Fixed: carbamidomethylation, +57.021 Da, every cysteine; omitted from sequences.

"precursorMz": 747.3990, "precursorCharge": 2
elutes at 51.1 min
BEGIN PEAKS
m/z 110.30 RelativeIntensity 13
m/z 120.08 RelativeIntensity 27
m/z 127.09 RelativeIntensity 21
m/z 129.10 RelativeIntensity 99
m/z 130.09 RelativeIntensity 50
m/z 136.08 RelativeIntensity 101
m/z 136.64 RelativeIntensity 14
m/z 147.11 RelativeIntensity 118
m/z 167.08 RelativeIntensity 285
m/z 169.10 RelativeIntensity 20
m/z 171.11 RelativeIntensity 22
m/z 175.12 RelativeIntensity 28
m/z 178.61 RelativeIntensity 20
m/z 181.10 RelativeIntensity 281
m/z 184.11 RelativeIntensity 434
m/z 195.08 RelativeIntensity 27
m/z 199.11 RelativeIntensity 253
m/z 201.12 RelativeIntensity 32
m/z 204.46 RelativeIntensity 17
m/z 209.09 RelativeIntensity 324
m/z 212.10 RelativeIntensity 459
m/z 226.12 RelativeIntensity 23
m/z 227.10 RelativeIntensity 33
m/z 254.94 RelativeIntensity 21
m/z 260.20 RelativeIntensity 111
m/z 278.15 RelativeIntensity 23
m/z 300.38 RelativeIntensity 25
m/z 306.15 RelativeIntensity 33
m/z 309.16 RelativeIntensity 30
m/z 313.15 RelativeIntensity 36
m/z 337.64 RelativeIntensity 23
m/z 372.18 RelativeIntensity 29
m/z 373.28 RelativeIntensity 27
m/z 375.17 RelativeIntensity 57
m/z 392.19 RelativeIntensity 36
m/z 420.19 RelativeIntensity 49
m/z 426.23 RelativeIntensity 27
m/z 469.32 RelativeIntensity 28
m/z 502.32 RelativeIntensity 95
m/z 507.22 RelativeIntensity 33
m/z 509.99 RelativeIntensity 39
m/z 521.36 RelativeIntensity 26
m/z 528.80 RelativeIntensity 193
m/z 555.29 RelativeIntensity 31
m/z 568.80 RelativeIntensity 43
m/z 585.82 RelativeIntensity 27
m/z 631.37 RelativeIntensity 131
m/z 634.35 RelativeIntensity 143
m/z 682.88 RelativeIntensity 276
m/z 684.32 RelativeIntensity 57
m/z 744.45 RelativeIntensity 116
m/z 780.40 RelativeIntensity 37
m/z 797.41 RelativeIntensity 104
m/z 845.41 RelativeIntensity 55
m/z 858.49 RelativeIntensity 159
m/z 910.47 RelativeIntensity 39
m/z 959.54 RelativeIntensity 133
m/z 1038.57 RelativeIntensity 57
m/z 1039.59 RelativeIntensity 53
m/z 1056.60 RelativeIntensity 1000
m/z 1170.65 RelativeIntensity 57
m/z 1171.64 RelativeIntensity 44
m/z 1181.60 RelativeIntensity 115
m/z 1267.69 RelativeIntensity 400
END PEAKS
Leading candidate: EPPNPTNIEEILK, 0.99
PTMs: none
Calculated monoisotopic mass: 1492.7773 Da
Matched intensity: 74%
From protein: Tropomodulin-4 (TMOD4, Q9NZQ9)
Residues: 176-188
Taxon: Homo sapiens
Order not fixed by the main ion series: none
Peak identities:
- 129.10: y1-H2O
- 130.09: y1-NH3
- 147.11: y1
- 184.11: int PN-CO
- 199.11: a2
- 209.09: b2-H2O
- 212.10: int PN
- 227.10: b2
- 260.20: y2
- 306.15: b3-H2O
- 309.16: int PPN
- 313.15: int NPT
- 372.18: int IEE
- 373.28: y3
- 420.19: b4-H2O
- 426.23: int PTNI
- 502.32: y4
- 528.80: y9^2+
- 585.82: y10^2+
- 631.37: y5
- 634.35: y11^2+
- 682.88: y12^2+
- 684.32: int PTNIEE
- 744.45: y6
- 845.41: b8-H2O
- 858.49: y7
- 959.54: y8
- 1038.57: y9-H2O
- 1056.60: y9
- 1267.69: y11

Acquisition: The specimen is from Homo sapiens. Note that fragmentation was by HCD.